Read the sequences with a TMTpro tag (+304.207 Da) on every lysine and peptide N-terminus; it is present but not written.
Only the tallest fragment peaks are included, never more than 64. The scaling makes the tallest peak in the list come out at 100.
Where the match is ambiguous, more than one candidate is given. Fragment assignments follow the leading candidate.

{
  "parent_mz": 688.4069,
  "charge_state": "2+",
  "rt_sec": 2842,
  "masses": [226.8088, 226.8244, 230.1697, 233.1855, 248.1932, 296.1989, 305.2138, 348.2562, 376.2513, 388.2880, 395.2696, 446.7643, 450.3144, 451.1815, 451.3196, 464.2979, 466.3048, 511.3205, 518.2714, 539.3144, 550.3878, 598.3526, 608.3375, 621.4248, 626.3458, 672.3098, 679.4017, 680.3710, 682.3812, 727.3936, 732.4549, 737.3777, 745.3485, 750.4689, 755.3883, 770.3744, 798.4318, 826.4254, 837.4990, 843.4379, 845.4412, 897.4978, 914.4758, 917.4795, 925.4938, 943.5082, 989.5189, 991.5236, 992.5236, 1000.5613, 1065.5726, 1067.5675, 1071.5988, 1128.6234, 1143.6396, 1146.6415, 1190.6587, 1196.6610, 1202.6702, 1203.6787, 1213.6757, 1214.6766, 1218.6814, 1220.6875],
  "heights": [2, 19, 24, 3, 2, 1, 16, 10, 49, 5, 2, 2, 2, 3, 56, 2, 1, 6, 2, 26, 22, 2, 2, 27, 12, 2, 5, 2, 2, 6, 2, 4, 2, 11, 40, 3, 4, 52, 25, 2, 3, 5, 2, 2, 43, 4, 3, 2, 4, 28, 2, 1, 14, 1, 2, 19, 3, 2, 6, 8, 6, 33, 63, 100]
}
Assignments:
* 305.2138 = whole tag
* 348.2562 = a1
* 376.2513 = b1
* 451.1815 = int(YSEA)
* 451.3196 = y1
* 511.3205 = a2
* 539.3144 = b2
* 550.3878 = y2
* 598.3526 = a3
* 608.3375 = b3-H2O
* 621.4248 = y3
* 626.3458 = b3
* 679.4017 = precursor-H2O^2
* 727.3936 = a4
* 732.4549 = y4-H2O
* 737.3777 = b4-H2O
* 750.4689 = y4
* 755.3883 = b4
* 798.4318 = a5
* 826.4254 = b5
* 837.4990 = y5
* 897.4978 = a6
* 925.4938 = b6
* 1000.5613 = y6
Best match: AYSEAVK
Assignment confidence: 0.99
Modified residues: only the fixed ones
Chemical formula: C50[13C]14H104N10[15N]4O18
Theoretical neutral mass: 1374.8004 Da
Precursor error: -0.8 ppm
Matched intensity: 56%
Observed mass: 1374.799 Da

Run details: Peptides were generated by digestion with trypsin. Which instrument? Orbitrap Fusion Lumos.